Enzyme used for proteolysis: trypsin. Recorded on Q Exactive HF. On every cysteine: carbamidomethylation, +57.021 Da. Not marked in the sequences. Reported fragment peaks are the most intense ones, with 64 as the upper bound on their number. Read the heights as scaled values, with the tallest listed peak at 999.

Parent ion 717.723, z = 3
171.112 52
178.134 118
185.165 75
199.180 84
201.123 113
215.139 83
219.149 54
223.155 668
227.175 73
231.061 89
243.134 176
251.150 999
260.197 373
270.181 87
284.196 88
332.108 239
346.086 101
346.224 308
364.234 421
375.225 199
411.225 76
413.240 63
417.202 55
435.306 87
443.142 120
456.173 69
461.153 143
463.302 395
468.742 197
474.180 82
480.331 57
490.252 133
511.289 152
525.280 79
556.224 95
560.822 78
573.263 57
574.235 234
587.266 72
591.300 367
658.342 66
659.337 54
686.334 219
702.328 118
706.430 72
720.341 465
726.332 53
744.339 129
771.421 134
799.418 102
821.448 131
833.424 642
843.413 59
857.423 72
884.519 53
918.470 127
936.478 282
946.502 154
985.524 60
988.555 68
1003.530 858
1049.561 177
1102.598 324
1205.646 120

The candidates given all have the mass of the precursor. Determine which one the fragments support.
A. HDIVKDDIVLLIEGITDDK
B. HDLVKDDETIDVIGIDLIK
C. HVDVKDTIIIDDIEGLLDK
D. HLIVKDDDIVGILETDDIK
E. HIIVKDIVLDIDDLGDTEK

D, peptide HLIVKDDDIVGILETDDIK. The number of matched b and y ions is 4 for A, 2 for B, 2 for C, 20 for D and 4 for E.

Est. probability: 0.99
Fragment matches: internal GI at 171.112, internal LI-CO at 199.180, internal LE-CO at 215.139, a(2)+ at 223.155, internal LI at 227.175, internal DD at 231.061, internal LE at 243.134, b(2)+ at 251.150, y(2)+ at 260.197, internal IVG at 270.181, internal GIL at 284.196, internal TDD at 332.108, internal DDD at 346.086, b(3)-H2O+ at 346.224, b(3)+ at 364.234, y(3)+ at 375.225, b(7)++ at 411.225, internal GILE at 413.240, a(4)+ at 435.306, internal ETDD at 461.153, b(4)+ at 463.302, b(8)++ at 468.742, internal KDDD at 474.180, y(4)+ at 490.252, b(9)++ at 525.280, y(5)+ at 591.300, y(6)-H2O+ at 702.328, b(6)+ at 706.430, y(6)+ at 720.341, b(7)+ at 821.448, y(7)+ at 833.424, b(8)-H2O+ at 918.470, b(8)+ at 936.478, y(8)+ at 946.502, y(9)-H2O+ at 985.524, y(9)+ at 1003.530, b(9)+ at 1049.561, y(10)+ at 1102.598, b(11)+ at 1205.646